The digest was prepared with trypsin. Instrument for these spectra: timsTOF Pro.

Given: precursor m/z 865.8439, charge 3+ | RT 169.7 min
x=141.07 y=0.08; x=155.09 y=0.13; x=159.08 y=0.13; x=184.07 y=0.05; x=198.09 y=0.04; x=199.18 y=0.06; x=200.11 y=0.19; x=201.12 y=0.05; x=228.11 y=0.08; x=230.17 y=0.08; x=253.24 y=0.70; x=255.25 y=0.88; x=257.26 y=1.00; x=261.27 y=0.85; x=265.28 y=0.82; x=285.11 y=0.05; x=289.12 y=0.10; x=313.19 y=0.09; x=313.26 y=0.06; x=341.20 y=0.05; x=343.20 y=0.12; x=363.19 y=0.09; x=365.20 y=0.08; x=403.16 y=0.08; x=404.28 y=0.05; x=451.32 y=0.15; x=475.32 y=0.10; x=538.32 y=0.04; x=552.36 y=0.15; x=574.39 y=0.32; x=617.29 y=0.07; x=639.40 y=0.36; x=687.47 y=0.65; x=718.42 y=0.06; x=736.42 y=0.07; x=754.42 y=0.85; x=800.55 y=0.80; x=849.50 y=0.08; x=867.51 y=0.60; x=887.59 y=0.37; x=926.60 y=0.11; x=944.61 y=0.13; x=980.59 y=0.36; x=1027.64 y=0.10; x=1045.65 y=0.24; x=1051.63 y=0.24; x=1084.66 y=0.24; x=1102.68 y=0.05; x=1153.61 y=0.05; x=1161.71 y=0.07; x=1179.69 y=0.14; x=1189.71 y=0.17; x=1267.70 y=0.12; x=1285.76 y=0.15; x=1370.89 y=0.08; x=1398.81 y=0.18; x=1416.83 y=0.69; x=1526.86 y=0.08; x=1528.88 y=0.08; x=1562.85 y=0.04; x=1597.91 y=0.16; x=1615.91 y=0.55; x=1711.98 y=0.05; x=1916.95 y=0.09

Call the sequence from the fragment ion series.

The neutral mass calculated from the precursor m/z 865.8439 and charge 3+ is 2594.510 Da.

Starting from water plus a proton (19.018), the y series reads from the C-terminus:
y1 451.32: +432.30 = K(+304.21)
y2 552.36: +101.04 = T
y3 639.40: +87.04 = S
y4 754.42: +115.02 = D
y5 867.51: +113.09 = L/I
y6 980.59: +113.08 = L/I
y7 1051.63: +71.04 = A
y8 1179.69: +128.06 = Q
MH+ minus the last y ion: 1415.83 = an open gap

b ladder (N-terminus first), start = proton (1.007):
b1 404.28: +403.27 = V with the terminal +304.21
b2 475.32: +71.04 = A
b3 574.39: +99.07 = V
b4 687.47: +113.08 = L/I
b5 800.55: +113.08 = L/I
b6 887.59: +87.04 = S
b7 944.61: +57.02 = G
b8 1045.65: +101.04 = T
b9 1102.68: +57.03 = G
b10 1189.71: +87.03 = S
b12 1416.83: +227.12 = a gap consistent with A + R, or L/I + N, or Q + V
b14 1615.91: +199.08 = a gap consistent with A + Q

From these steps alone: [+304.2071]-VAVLLSGTGS[227.12 Da]QALLDSTK[+304.2071]. Each L may be isoleucine.

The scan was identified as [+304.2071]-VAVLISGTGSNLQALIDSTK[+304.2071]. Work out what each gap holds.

The gap of 227.12 is NL, calculated 227.127.
Total: 2594.514 Da calculated, 2594.510 Da from the precursor.

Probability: 99%
Ion assignments: [(754.42, "y4"), (800.55, "b5"), (1416.83, "b12"), (687.47, "b4"), (867.51, "y5"), (1615.91, "b14"), (887.59, "b6"), (639.40, "y3"), (980.59, "y6"), (574.39, "b3"), (1084.66, "b9-H2O"), (1045.65, "b8"), (1051.63, "y7"), (1398.81, "b12-H2O"), (1189.71, "b10"), (1597.91, "b14-H2O"), (552.36, "y2"), (451.32, "y1"), (1179.69, "y8"), (159.08, "int GT"), (944.61, "b7"), (926.60, "b7-H2O"), (475.32, "b2"), (1027.64, "b8-H2O"), (313.19, "int LQA"), (1526.86, "b13-H2O"), (141.07, "int GT-H2O"), (849.50, "y5-H2O"), (1161.71, "a10"), (736.42, "y4-H2O"), (1711.98, "b15-NH3"), (1102.68, "b9"), (404.28, "b1")]